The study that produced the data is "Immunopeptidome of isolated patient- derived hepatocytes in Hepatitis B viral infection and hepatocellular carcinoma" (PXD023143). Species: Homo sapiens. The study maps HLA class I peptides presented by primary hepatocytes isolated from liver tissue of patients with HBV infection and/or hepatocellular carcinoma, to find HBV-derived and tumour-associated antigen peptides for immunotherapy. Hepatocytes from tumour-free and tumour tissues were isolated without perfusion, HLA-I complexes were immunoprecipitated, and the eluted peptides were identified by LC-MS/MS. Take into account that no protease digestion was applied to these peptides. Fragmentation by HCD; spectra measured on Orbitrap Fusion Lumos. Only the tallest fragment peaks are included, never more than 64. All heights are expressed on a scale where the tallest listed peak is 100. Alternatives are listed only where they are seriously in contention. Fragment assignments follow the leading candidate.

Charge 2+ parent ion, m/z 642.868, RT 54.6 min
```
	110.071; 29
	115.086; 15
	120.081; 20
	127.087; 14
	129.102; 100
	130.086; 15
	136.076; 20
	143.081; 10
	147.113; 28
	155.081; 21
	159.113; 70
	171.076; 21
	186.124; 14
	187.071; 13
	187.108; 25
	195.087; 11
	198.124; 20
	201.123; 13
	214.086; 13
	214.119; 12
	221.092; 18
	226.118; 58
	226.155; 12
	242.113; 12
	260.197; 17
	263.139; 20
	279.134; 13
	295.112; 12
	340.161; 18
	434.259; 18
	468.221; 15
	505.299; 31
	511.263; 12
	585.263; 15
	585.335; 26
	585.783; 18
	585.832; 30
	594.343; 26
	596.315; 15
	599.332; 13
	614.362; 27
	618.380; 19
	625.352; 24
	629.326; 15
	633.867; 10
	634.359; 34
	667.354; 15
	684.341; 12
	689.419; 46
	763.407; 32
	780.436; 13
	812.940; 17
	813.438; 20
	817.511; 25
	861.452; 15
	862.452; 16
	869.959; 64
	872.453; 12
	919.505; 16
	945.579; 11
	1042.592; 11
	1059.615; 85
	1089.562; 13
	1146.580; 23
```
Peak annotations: 147.113 y1 +K | 260.197 y2 +L | 434.259 y4 +SS | 505.299 y5 +A | 618.380 y6 +I | 689.419 y7 +A | 817.511 y8 +K | 945.579 y9 +Q | 1059.615 y10 +N | 594.343 y11²⁺ +Q | 226.118 b2 +PQ | 340.161 b3 +N | 468.221 b4 +Q | 596.315 b5 +K | 667.354 b6 +A | 780.436 b7 +I | 129.102 y1-H2O | 130.086 y1-NH3 | 1042.592 y10-NH3 | 585.335 y11-H2O²⁺ | 585.832 y11-NH3²⁺ | 763.407 b7-NH3 | 198.124 a2 | 633.867 p-H2O²⁺ | 634.359 p-NH3²⁺ | 201.123 int(SL)
Top candidate: PQNQKAIASSLK
Match confidence: confident
Modifications: none
Chemical formula: C55H97N17O18
Theoretical neutral mass: 1283.7197 Da
Cleavages seen: 10 of 11
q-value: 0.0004
From protein: ATP synthase peripheral stalk subunit d, mitochondrial (ATP5PD, O75947)
Location: 21-32
Taxon: Homo sapiens
Neutral mass: 1283.721 Da
Residues whose order the peaks leave open: none